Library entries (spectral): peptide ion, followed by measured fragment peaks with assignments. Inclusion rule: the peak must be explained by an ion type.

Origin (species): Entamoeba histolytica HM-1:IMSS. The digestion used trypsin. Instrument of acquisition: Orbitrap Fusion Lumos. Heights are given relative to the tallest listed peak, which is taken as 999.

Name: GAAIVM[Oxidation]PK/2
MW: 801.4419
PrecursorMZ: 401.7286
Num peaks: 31
86.096 999 immonium L/I
101.071 585 a2
115.086 46 int. AA-28
129.066 497 b2
129.102 140 y1-18
130.086 63 y1-17
143.082 17 int. AA
147.113 122 y1
157.133 403 int. AI-28
185.128 94 int. AI
185.165 80 int. IV-28
200.103 241 b3
213.160 27 int. IV
226.155 54 y2-18
244.165 487 y2
247.111 67 int. VM[Oxidation]
284.197 65 int. AIV
285.191 37 a4
302.182 33 y5^2
313.188 19 b4
327.202 79 y3-64
360.195 49 int. IVM[Oxidation]
391.201 140 y3
392.723 28 precursor-18^2
426.271 125 y4-64
431.232 33 int. AIVM[Oxidation]
490.269 600 y4
539.354 113 y5-64
603.353 225 y5
610.392 176 y6-64
674.389 254 y6
Confidence: confident

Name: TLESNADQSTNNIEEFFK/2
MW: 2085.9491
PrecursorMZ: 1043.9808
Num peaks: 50
186.087 64 int. NA
187.144 999 a2
197.128 41 b2-18
202.082 120 int. SN
215.139 601 b2
243.134 72 int. LE
273.119 66 int. SNA
276.171 37 y2-18
294.181 283 y2
301.114 41 int. NAD
313.114 141 int. ESN-18
326.172 50 b3-18
331.125 78 int. ESN
344.181 172 b3
388.146 90 int. SNAD
402.161 61 int. ESNA
413.203 53 b4-18
431.215 52 b4
441.250 306 y3
527.246 48 b5-18
528.234 65 b5-17
545.257 35 b5
552.283 67 y4-18
570.292 293 y4
598.282 80 b6-18
599.270 69 b6-17
616.293 93 b6
681.324 78 y5-18
699.334 444 y5
731.318 69 b7
812.420 142 y6
859.379 35 b8
926.461 113 y7
1023.477 43 y8-17
1040.505 218 y8
1141.551 280 y9
1210.563 51 y10-18
1228.583 534 y10
1338.638 54 y11-18
1339.618 255 y11-17
1356.642 210 y11
1453.662 38 y12-18
1454.645 70 y12-17
1471.667 430 y12
1542.708 204 y13
1656.748 116 y14
1726.760 40 y15-17
1743.776 144 y15
1855.811 42 y16-17
1872.819 66 y16
Confidence: confident

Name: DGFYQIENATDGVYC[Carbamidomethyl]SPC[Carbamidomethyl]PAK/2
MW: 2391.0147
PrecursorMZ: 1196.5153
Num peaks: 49
214.155 81 int. QI-28
218.150 51 y2
242.150 61 int. QI
258.091 108 int. PC[Carbamidomethyl]
283.144 67 int. FY-28
292.129 582 a3
297.192 69 y3-18
311.140 48 int. FY
315.202 554 y3
320.124 999 b3
371.192 51 int. QIE
405.212 87 int. YQI
426.180 60 int. PC[Carbamidomethyl]PA
439.198 60 int. FYQ
455.193 84 a4
465.177 50 b4-18
475.233 93 y4
483.188 330 b4
496.218 45 int. GFYQ
572.286 813 y5
583.251 78 a5
593.235 70 b5-18
594.219 82 b5-17
611.245 361 b5
641.306 43 y6-18
659.317 505 y6
696.334 53 a6
707.305 63 b6-17
724.329 201 b6
819.349 401 y7
853.371 85 b7
982.411 790 y8
1021.427 63 b9-17
1038.450 142 b9
1081.482 78 y9
1138.500 646 y10
1253.528 394 y11
1336.566 45 y12-18
1354.575 650 y12
1425.613 373 y13
1522.632 86 y14-17
1539.655 521 y14
1650.689 158 y15-18
1651.685 211 y15-17
1668.698 714 y15
1764.770 58 y16-17
1781.782 360 y16
1892.817 72 y17-17
1909.839 68 y17
Confidence: confident

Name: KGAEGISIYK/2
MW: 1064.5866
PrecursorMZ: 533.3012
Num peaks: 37
129.066 40 int. GA
129.102 999 y1-18
130.086 336 y1-17
136.076 636 immonium Y
147.113 628 y1
169.097 58 b2-17
186.124 43 b2
201.124 39 int. IS
240.135 39 b3-17
257.161 35 b3
258.109 36 int. GAE
258.146 32 int. GIS
292.165 86 y2-18
310.176 500 y2
315.130 50 int. GAEG
369.178 39 b4-17
386.206 41 b4
423.260 69 y3
443.226 37 b5
510.292 149 y4
524.296 38 precursor-18^2
524.788 215 precursor-17^2
528.316 56 a6
556.309 133 b6
623.375 28 y5
625.329 137 b7-18
626.318 56 b7-17
643.341 280 b7
680.397 162 y6
728.430 104 a8
738.413 123 b8-18
756.424 394 b8
809.439 93 y7
880.477 141 y8
891.496 38 a9
919.487 148 b9
937.498 644 y9
Confidence: confident